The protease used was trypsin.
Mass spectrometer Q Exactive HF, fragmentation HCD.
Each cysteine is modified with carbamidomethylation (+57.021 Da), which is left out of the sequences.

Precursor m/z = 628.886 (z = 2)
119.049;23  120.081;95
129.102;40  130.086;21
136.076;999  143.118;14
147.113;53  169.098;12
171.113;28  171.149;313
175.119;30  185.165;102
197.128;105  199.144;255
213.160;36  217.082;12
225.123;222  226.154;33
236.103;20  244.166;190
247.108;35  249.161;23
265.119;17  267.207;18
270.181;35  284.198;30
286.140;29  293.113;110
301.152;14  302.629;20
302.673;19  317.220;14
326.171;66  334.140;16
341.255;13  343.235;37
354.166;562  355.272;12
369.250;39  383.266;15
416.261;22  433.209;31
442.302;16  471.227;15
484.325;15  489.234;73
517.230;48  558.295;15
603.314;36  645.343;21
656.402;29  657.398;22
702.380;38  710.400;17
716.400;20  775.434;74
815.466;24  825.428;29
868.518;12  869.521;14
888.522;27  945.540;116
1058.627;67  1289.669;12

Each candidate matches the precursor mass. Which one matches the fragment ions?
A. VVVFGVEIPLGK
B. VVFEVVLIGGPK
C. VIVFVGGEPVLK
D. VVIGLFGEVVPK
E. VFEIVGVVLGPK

The answer is D, VVIGLFGEVVPK. Match counts for b and y ions: 5 for A, 4 for B, 3 for C, 11 for D and 2 for E.

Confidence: 0.99
Marked peaks:
120.08 → immonium F
129.10 → y1-H2O
130.09 → y1-NH3
147.11 → y1
171.15 → a2
199.14 → b2
226.15 → y2-H2O
244.17 → y2
270.18 → internal VIG
284.20 → internal IGL
286.14 → internal GEV
334.14 → internal FGE
341.26 → a4
343.24 → y3
369.25 → b4
383.27 → internal VIGL
433.21 → internal FGEV
442.30 → y4
775.43 → y7
815.47 → b8
888.52 → y8
945.54 → y9
1058.63 → y10